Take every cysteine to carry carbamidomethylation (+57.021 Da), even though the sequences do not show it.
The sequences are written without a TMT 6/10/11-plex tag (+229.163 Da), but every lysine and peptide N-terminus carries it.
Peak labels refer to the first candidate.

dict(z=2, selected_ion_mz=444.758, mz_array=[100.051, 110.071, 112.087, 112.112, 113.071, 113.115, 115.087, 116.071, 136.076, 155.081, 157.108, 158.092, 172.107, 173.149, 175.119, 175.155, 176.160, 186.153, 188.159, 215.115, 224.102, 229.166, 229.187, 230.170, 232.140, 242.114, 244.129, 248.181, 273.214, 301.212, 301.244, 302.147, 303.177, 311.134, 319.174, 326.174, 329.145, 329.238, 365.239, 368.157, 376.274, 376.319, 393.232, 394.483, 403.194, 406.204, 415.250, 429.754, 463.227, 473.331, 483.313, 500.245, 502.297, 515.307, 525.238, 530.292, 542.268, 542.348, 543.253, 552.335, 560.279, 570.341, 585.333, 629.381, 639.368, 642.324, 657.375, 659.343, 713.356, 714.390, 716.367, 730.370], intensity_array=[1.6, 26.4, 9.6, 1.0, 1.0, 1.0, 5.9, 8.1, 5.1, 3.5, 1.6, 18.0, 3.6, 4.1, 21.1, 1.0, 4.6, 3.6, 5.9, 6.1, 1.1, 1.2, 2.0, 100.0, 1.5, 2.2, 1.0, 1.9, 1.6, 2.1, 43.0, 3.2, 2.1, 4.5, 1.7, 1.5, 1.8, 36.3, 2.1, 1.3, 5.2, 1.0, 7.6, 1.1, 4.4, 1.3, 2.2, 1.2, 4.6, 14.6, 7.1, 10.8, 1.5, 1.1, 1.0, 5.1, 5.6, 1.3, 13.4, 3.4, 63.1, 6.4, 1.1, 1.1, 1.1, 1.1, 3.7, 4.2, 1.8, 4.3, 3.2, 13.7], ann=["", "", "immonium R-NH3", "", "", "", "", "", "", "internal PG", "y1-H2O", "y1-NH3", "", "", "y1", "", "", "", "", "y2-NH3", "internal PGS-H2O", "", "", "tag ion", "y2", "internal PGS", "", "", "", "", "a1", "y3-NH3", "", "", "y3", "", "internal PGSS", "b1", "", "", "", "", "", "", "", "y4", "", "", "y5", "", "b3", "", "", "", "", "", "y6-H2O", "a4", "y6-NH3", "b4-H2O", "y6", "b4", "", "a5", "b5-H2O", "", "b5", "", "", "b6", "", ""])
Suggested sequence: VPGSSGR (confidence 99%)
Modifications: only the fixed ones
Formula: C34[13C]4H66N11[15N]O12
Calculated mass: 887.5028 Da
Explained intensity: 68%
Backbone bonds with an ion: 6 of 6
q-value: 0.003
From protein: Serine/threonine-protein kinase OSR1 (OXSR1, O95747)
Organism: Homo sapiens
Measured neutral mass: 887.501 Da

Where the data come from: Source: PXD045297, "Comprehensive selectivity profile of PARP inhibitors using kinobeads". Sampled organism(s): Homo sapiens. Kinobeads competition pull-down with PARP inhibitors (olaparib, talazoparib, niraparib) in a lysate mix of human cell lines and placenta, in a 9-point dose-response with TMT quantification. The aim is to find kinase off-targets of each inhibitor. Sample details: material: lysate mix of HEK293, K-562, HepG2 cells and placenta; method: kinobeads pull-down, TMT labelled. The protease here was trypsin.